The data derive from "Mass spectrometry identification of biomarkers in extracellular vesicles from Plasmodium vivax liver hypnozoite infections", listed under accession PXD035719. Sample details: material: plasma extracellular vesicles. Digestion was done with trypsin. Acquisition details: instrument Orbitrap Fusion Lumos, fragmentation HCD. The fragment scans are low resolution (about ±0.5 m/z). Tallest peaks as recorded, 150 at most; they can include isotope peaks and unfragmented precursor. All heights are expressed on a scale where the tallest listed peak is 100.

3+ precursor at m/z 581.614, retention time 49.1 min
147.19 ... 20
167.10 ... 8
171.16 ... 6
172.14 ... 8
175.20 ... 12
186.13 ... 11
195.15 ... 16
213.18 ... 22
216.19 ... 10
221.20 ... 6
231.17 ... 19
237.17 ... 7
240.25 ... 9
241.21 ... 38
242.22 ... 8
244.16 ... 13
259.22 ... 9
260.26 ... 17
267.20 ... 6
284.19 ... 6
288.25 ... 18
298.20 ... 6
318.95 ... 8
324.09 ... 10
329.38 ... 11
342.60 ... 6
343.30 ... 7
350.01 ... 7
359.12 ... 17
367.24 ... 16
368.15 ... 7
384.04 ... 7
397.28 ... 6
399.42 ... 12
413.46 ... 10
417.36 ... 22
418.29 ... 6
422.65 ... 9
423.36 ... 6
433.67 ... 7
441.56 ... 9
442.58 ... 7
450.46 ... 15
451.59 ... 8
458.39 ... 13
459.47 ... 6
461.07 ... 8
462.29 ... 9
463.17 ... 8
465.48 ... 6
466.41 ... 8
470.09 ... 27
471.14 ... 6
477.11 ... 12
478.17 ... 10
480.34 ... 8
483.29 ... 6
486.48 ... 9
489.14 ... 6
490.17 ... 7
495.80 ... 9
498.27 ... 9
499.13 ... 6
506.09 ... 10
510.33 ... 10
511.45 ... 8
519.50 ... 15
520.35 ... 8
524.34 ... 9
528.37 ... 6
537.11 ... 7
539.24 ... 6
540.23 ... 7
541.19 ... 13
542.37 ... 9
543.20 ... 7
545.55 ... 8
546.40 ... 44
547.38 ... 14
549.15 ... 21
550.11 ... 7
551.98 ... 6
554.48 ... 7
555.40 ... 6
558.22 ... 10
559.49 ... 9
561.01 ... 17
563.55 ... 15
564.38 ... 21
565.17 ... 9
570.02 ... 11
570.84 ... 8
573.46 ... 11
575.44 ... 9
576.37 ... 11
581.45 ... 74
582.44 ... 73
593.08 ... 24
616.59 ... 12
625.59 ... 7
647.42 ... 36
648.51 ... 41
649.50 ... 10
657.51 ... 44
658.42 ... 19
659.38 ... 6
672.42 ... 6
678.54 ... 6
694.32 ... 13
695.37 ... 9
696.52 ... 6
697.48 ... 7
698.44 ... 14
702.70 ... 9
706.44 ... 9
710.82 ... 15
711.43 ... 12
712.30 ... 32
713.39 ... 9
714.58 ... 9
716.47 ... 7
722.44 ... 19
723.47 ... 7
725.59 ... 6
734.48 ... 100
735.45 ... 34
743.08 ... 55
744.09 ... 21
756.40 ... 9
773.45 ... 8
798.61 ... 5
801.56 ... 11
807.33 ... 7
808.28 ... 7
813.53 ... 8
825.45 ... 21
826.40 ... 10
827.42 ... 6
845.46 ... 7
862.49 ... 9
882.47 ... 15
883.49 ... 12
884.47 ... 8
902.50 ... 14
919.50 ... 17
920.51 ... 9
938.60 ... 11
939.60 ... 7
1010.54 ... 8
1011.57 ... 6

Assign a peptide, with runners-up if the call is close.
1. EEGNEM(+15.99)VHEVDVVIK	very high, 99%

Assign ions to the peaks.
147.19 y1 | 231.17 a2 | 259.22 b2 | 260.26 y2 | 359.12 y3 | 458.39 y4 | 470.09 y8++ | 519.50 y9++ | 541.19 b5-H2O | 573.46 y5 | 593.08 y10++ | 648.51 y11-H2O++ | 657.51 y11++ | 672.42 y6 | 714.58 y12++ | 743.08 y13++ | 801.56 y7 | 938.60 y8 | 939.60 y8 isotope

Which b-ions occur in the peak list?
b2.

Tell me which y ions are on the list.
y1, y2, y3, y4, y5, y6, y7, y8, y9, y10, y11, y12 and y13.

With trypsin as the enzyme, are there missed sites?
The peptide contains none.